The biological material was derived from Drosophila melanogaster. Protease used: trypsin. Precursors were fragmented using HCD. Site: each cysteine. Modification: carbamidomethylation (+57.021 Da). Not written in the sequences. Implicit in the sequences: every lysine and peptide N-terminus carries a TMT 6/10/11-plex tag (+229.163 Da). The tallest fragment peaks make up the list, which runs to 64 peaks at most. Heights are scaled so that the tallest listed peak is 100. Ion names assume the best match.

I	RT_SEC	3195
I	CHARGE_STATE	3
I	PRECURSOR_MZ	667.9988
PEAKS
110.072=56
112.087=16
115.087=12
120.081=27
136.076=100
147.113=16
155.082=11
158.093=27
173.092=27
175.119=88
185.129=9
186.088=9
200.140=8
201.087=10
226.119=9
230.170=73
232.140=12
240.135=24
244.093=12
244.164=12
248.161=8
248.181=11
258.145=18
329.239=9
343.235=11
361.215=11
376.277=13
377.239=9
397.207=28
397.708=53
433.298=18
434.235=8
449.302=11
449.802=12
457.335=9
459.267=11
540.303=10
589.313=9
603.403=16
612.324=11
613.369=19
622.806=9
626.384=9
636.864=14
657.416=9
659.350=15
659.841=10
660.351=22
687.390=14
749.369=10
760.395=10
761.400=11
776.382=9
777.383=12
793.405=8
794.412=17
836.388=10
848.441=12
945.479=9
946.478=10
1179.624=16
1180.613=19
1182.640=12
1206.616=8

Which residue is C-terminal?
Arginine, symbol R.

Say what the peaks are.
y1 = 175.119, y2 = 232.140, y4 = 459.267, y6 = 659.350, y7 = 760.395, y9 = 945.479, b4 = 793.405, b4 2+ = 397.207, y1-NH3 = 158.093, b4-NH3 = 776.382, imm(R-NH3) = 112.087, imm(Y) = 136.076, intact tag = 230.170, y9 isotope = 946.478

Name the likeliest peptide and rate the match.
REYDTYGQTAENIGR (99%)

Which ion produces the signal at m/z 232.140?
m/z 232.140 = y2; the last 2 residues (GR), charge 1+.